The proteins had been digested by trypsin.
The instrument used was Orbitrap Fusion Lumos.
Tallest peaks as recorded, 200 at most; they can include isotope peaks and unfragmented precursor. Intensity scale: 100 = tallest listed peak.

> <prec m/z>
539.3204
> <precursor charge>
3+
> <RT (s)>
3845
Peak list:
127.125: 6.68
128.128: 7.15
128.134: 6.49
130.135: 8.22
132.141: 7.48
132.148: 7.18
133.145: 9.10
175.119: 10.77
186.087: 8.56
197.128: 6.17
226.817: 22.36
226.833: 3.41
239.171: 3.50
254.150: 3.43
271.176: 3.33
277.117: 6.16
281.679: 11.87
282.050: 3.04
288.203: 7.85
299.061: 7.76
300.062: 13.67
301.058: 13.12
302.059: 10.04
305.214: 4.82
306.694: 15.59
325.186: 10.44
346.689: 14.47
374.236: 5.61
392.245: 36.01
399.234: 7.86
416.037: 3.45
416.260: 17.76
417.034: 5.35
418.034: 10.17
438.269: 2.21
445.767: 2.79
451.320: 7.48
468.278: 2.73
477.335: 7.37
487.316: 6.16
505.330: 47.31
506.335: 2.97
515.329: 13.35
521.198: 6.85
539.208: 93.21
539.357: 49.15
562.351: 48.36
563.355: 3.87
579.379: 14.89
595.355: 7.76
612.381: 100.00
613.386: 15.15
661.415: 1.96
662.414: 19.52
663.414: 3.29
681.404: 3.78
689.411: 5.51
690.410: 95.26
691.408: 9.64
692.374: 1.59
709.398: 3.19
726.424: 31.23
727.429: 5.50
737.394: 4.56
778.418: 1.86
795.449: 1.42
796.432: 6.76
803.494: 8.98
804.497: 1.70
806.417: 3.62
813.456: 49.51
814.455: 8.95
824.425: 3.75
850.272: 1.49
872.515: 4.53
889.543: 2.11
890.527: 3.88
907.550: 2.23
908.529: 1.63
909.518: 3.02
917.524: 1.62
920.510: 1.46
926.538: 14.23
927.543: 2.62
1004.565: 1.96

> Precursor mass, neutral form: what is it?
The expression (m/z − 1.00728) × 3 evaluates to 1614.939 Da.

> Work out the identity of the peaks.
175.119: y_1
288.203: y_2
416.260: y_3
515.329: y_4
612.381: y_5
306.694: y_5 2+
726.424: y_6
813.456: y_7
926.538: y_8
392.245: b_1
505.330: b_2
562.351: b_3
690.410: b_4
803.494: b_5
890.527: b_6
1004.565: b_7
271.176: y_2-NH3
399.234: y_3-NH3
595.355: y_5-NH3
709.398: y_6-NH3
795.449: y_7-H2O
796.432: y_7-NH3
908.529: y_8-H2O
909.518: y_8-NH3
487.316: b_2-H2O
872.515: b_6-H2O
477.335: a_2
662.414: a_4
186.087: GQ internal
197.128: PV internal
325.186: PVQ internal
438.269: PVQI internal
305.214: whole tag
127.125: reporter ion
128.128: reporter ion
128.134: reporter ion
130.135: reporter ion
132.141: reporter ion
132.148: reporter ion
133.145: reporter ion
506.335: b_2 isotope
563.355: b_3 isotope
613.386: y_5 isotope
663.414: a_4 isotope
691.408: b_4 isotope
727.429: y_6 isotope
804.497: b_5 isotope
814.455: y_7 isotope
927.543: y_8 isotope

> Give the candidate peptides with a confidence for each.
(tmtpro)-SIGQLSNPVQIR
How sure: near certain

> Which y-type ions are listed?
y1, y2, y3, y4, y5, y6, y7 and y8.

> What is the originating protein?
Large ribosomal subunit protein uL29 (rpmC, Q6MJ22), residues 33 to 44.

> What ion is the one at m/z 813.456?
m/z 813.456 is labelled y_7, which refers to the last 7 residues (SNPVQIR), charge 1+.